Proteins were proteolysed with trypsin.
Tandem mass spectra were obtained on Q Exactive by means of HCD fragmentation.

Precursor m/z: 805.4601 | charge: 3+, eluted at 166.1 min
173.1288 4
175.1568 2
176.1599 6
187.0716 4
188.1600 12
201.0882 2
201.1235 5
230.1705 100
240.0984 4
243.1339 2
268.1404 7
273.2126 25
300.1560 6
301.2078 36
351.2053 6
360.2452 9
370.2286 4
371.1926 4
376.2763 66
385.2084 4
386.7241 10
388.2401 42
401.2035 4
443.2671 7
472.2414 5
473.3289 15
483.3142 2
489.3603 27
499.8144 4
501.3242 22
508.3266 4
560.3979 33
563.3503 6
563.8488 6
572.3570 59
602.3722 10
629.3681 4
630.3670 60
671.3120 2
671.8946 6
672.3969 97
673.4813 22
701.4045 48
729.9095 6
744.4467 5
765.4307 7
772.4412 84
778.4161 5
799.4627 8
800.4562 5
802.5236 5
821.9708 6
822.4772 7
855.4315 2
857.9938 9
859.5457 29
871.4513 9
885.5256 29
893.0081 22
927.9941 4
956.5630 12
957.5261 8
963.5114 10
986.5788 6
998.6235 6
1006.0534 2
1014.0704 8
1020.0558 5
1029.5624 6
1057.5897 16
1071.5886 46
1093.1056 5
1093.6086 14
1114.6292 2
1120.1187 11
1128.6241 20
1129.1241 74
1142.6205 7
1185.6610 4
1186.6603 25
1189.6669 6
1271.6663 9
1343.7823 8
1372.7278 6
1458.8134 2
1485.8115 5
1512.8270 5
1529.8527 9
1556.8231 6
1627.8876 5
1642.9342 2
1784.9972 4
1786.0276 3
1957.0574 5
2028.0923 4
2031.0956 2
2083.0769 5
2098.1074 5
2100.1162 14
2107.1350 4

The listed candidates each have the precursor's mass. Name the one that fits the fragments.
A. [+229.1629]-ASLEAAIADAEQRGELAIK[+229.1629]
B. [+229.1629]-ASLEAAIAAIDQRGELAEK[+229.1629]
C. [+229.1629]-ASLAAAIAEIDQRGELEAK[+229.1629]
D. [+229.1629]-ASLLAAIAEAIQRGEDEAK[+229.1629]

A, which is [+229.1629]-ASLEAAIADAEQRGELAIK[+229.1629]. Number of matched b and y ions: 37 for A, 21 for B, 9 for C and 8 for D.

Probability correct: 0.99
Marked peaks:
- int SL-CO, 173.1288
- int AD, 187.0716
- int EA, 201.0882
- int SL, 201.1235
- cleaved tag, 230.1705
- int LE, 243.1339
- a1, 273.2126
- int IAD, 300.1560
- b1, 301.2078
- a2, 360.2452
- b2-H2O, 370.2286
- int AIAD, 371.1926
- y1, 376.2763
- int LEAA, 385.2084
- b2, 388.2401
- int SLEA, 401.2035
- a3, 473.3289
- b3-H2O, 483.3142
- y2, 489.3603
- y7-NH3++, 499.8144
- b3, 501.3242
- y7++, 508.3266
- y3, 560.3979
- y8-H2O++, 563.3503
- y8-NH3++, 563.8488
- y8++, 572.3570
- a4, 602.3722
- b4, 630.3670
- y10++, 672.3969
- y4, 673.4813
- b5, 701.4045
- y11++, 729.9095
- a6, 744.4467
- y12++, 765.4307
- b6, 772.4412
- b13++, 778.4161
- parent-H2O+++, 799.4627
- y5, 802.5236
- y13++, 821.9708
- y13++ 13C, 822.4772
- y6, 859.5457
- b15++, 871.4513
- b7, 885.5256
- y15++, 893.0081
- b16++, 927.9941
- b8, 956.5630
- y16++, 957.5261
- b17++, 963.5114
- y7-NH3, 998.6235
- y17++, 1014.0704
- b18++, 1020.0558
- y18++, 1057.5897
- b9, 1071.5886
- a10, 1114.6292
- b10, 1142.6205
- b11, 1271.6663
- y10, 1343.7823
- y11, 1458.8134
- y12-NH3, 1512.8270
- y12, 1529.8527
- y13, 1642.9342
- y15, 1784.9972